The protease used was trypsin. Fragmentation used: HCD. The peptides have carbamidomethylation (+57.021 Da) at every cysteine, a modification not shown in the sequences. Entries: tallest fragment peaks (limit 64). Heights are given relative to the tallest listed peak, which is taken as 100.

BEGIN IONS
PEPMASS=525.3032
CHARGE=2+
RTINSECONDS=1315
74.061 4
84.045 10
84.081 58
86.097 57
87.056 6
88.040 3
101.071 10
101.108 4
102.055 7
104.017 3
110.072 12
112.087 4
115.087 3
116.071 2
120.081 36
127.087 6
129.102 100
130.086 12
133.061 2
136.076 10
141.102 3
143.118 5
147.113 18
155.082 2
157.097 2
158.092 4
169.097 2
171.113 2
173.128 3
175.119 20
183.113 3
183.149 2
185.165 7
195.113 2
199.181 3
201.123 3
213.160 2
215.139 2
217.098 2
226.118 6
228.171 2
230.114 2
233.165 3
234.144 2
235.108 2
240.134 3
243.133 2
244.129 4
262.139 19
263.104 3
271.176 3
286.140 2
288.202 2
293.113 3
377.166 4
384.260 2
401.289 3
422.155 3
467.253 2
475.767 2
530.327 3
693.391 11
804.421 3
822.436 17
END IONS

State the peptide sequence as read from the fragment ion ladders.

The precursor at m/z 525.3032, charge 2+, has a neutral mass of 1048.592 Da.

Take water plus a proton (19.018) as the start and read the y series from the C-terminus:
y1 175.119: +156.101 = R
y2 288.202: +113.083 = L/I
y3 401.289: +113.087 = L/I
y4 530.327: +129.038 = E
y5 693.391: +163.064 = Y
y6 822.436: +129.045 = E
Spacing between the final y ion and MH+: 227.16 = a gap that may be K + V (this step gives no order)

So far the sequence reads (227.16 Da)EYELLR, with masses in place of the unread parts. Each L may be isoleucine.

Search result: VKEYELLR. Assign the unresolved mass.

VK accounts for the 227.16 gap (calc. 227.163).
Its calculated mass is 1048.592 Da, and the precursor gives 1048.592.

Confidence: high, 99%
Ion assignments:
- Imm-E-H2O, 84.045
- Imm-K-NH3, 84.081
- Imm-L/I, 86.097
- Imm-K, 101.108
- Imm-E, 102.055
- Imm-R-NH3, 112.087
- Imm-Y, 136.076
- y1-NH3+, 158.092
- y1+, 175.119
- b2+, 228.171
- y2-NH3+, 271.176
- y2+, 288.202
- y3-NH3+, 384.260
- y3+, 401.289
- int EYE, 422.155
- y7-NH3++, 467.253
- y7++, 475.767
- y4+, 530.327
- y5+, 693.391
- y6-H2O+, 804.421
- y6+, 822.436